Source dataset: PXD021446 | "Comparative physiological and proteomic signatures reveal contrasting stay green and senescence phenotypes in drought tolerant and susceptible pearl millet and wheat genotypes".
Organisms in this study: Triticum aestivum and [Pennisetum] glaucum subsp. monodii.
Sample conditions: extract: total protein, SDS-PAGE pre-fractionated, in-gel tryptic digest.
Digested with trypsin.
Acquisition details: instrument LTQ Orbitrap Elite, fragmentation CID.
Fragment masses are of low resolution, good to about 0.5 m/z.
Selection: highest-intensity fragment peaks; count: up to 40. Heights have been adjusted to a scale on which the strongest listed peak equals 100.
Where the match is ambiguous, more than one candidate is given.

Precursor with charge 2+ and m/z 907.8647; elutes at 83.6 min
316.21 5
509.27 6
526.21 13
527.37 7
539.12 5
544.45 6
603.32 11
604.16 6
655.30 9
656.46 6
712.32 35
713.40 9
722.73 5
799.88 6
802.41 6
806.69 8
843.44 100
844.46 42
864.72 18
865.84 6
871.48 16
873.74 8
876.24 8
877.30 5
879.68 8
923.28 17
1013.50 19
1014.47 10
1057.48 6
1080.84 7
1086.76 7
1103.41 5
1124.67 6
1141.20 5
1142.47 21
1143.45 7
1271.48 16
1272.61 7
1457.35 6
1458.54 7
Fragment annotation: y5 (655.30), y6 (712.32), y8 (1013.50), y9 (1142.47), y10 (1271.48), b7 (802.41), b9 (1103.41), y4-NH3 (509.27), y4 or b5-H2O (526.21), y6 13C (713.40), y8 13C (1014.47), y10 13C (1272.61)
Peptide: GQGDWEEDWGETYSR
Assignment confidence: 99%
Runners-up: none close
Modifications: none | Theoretical neutral mass: 1813.7180 Da | Intensity explained: 31% | Cleavages seen: 5 of 14 | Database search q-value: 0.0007 | Order not shown by the fragments: G1-W5, D8-W9, E11-R15